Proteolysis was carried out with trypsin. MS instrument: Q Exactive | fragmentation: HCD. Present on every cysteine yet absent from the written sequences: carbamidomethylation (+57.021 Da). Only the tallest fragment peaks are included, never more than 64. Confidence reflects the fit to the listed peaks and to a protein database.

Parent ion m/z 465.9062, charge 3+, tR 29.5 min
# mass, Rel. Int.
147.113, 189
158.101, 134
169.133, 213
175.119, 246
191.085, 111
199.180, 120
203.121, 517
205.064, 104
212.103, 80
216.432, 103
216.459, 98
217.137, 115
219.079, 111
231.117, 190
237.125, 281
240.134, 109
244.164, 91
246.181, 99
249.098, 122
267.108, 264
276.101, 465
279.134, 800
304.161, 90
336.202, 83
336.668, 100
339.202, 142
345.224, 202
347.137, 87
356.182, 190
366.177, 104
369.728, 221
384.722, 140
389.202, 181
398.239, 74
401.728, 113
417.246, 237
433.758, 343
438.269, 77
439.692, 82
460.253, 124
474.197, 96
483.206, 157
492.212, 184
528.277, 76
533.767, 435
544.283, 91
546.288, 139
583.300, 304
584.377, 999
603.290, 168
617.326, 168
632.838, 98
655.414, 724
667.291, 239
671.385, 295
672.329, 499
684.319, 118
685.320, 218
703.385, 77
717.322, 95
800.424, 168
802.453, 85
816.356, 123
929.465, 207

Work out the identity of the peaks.
mz,ion
175.119,y1
203.121,a2
231.117,b2
279.134,y5-H2O++
336.202,int(VVH)
336.668,y6++
345.224,y3
356.182,y9+++
366.177,int(VHE)
389.202,y10+++
460.253,y4
533.767,y9++
583.300,y10++
632.838,y11++
672.329,y6
800.424,y7
929.465,y8

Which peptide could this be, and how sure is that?
MVVHEKPDDLGR
How sure: 0.99